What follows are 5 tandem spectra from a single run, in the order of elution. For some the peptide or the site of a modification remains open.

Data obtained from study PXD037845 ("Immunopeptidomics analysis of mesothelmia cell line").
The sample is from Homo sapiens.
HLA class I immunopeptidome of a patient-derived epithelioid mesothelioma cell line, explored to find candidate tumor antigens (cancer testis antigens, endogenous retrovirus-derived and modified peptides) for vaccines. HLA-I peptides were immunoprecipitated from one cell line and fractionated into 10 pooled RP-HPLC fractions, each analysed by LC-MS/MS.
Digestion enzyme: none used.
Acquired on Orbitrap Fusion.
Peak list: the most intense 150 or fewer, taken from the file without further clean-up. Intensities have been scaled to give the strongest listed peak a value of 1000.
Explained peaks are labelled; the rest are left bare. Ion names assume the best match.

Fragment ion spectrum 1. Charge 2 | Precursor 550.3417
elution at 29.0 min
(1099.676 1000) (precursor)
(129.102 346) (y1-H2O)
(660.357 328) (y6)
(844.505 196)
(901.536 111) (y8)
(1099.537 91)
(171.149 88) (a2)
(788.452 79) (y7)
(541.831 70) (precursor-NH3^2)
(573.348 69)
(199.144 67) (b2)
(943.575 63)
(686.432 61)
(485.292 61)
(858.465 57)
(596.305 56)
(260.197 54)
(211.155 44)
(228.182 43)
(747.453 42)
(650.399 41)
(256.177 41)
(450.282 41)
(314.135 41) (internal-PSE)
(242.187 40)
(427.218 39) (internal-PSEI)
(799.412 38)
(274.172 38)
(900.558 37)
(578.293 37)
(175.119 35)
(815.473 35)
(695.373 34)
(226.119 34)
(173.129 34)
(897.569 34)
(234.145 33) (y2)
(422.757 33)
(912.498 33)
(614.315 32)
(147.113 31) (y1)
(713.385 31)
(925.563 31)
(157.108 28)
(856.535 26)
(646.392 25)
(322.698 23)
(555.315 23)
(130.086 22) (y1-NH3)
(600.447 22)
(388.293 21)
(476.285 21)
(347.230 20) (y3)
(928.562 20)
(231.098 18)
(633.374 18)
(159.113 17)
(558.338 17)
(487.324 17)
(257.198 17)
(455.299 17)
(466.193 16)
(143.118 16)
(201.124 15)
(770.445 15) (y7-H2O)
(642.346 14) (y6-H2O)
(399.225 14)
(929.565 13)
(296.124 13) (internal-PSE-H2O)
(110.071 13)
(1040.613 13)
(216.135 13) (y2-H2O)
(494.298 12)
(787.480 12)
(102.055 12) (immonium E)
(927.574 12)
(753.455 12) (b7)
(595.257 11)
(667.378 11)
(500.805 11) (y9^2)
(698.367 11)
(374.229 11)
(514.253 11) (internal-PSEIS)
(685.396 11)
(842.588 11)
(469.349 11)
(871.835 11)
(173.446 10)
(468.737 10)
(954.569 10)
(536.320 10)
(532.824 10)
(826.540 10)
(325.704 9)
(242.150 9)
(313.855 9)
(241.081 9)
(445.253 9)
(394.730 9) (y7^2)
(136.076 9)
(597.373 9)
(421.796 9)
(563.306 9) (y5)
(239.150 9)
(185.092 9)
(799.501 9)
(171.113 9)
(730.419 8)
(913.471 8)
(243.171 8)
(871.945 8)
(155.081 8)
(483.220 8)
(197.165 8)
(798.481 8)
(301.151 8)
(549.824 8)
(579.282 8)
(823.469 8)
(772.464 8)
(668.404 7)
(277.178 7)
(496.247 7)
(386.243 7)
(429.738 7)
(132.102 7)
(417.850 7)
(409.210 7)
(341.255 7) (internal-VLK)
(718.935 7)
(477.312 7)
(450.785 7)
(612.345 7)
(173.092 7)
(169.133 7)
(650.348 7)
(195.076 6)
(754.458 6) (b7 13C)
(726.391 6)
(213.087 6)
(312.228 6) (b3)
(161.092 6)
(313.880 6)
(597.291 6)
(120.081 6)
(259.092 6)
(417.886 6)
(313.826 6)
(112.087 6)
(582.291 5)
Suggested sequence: VVLKPSEISK (firm)
Bond coverage: 8 of 9
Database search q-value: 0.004
Likely also present: EENKLVKKI, charge 2, m/z 550.84; its peaks: y1 132.102, b2 259.092, y2 260.197, y3 388.293, y5 600.447, b5 614.315, b6 713.385, y7 842.588

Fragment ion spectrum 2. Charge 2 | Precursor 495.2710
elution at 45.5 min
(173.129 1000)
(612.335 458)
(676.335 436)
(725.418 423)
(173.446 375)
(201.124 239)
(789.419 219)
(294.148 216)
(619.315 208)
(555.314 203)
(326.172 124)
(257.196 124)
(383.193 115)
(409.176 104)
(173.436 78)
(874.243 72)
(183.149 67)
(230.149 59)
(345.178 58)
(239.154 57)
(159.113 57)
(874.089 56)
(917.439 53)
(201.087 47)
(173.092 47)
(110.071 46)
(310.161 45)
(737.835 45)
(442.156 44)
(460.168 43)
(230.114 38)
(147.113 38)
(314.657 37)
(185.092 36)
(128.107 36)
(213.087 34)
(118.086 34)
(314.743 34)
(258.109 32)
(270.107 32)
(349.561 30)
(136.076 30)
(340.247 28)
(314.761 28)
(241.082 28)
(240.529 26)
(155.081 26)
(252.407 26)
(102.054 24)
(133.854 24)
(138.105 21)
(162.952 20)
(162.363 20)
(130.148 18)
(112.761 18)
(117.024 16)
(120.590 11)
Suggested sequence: not identified

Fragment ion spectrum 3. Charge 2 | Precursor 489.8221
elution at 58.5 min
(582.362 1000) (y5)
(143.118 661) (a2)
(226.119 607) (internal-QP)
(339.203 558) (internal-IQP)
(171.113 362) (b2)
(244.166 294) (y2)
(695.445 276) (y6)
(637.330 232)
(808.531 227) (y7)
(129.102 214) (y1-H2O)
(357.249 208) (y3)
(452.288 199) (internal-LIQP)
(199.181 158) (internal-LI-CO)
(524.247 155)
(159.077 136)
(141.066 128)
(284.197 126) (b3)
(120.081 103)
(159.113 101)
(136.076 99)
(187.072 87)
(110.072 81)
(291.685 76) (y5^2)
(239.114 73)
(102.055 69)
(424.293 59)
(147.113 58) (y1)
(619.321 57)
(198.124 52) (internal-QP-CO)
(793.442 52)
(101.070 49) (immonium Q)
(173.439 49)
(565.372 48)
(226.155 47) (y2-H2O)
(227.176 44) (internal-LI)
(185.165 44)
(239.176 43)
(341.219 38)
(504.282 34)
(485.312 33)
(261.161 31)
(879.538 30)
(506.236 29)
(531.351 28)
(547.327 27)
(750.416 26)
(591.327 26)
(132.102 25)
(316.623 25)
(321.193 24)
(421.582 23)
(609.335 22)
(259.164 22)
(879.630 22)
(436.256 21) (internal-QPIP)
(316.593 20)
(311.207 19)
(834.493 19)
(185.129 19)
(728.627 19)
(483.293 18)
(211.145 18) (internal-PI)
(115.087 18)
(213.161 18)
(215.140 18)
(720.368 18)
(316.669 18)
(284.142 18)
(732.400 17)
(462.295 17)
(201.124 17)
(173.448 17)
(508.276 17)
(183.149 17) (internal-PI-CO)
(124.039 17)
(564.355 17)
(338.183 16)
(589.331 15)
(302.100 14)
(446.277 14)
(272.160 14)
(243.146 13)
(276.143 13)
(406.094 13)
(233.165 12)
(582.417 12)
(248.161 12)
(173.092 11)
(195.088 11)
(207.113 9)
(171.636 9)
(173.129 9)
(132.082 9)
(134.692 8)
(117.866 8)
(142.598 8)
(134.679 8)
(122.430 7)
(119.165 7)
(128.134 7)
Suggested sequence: LGLIQPIPK (fair); LGLLGLPAPK (speculative); LGLIPQIPK (speculative)

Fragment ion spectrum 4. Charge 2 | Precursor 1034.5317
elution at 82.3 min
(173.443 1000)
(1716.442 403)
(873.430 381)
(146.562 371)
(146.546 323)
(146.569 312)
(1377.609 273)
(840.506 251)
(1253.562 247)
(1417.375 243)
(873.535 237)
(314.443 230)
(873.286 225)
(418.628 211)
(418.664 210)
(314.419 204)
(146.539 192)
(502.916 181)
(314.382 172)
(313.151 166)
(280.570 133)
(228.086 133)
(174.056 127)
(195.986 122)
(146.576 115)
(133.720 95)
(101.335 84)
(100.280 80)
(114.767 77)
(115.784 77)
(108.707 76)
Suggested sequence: none found

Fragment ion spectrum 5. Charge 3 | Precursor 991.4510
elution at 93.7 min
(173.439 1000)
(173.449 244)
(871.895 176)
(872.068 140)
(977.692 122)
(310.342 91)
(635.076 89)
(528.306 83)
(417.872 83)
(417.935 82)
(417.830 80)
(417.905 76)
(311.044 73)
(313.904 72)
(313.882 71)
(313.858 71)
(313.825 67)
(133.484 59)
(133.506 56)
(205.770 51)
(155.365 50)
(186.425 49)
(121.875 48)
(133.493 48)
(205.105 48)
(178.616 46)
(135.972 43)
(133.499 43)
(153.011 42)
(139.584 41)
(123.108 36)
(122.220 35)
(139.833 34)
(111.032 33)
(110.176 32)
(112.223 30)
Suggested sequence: no confident match